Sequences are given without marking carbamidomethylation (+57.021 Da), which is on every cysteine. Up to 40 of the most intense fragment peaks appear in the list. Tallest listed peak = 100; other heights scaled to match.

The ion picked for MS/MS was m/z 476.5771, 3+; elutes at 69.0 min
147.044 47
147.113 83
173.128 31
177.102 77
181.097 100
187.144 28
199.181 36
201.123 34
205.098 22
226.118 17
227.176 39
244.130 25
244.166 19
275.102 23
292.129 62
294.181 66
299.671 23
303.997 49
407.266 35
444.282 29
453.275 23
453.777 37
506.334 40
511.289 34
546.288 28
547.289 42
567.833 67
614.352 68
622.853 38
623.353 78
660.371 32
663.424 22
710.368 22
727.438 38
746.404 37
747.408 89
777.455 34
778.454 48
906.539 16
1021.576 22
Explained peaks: 147.113 is y1; 444.282 is y4; 201.123 is a2
Proposed sequence: DLHFLEDNPSLK
Match probability: 60%
Could also be: -
Neutral mass: 1426.709 Da

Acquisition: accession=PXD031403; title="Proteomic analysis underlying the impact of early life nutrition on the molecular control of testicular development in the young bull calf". Organism(s): Bos taurus. Digestion of the proteins employed trypsin. The mass spectrometer used was Q Exactive, with HCD as the fragmentation method.